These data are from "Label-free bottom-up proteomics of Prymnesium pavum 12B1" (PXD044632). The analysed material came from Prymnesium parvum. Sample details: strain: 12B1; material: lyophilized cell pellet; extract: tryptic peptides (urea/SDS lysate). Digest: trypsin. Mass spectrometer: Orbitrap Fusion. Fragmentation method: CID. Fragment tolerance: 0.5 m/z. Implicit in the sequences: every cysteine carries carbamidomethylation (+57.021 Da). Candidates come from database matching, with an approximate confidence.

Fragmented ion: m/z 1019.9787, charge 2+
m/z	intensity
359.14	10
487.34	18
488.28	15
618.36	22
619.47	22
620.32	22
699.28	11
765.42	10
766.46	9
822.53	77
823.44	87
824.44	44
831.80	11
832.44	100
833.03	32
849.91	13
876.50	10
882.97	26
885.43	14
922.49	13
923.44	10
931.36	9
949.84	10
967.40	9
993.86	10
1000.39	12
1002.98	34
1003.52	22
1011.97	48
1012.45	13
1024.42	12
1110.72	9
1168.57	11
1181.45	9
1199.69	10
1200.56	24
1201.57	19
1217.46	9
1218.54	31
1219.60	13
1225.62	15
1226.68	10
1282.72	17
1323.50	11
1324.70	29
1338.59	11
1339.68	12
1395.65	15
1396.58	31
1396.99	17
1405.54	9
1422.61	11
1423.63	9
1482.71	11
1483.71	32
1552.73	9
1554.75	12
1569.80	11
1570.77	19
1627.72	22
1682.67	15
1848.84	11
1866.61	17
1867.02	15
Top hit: AAEAAGSSGGGGGSTVGFMQALR, weak, 60%
Fragment ions:
y3 359.14
y4 487.34
y5 618.36
y6 765.42
y7 822.53
b16 1217.46
b19 1552.73
b16-H2O 1199.69
precursor-NH3++ 1011.97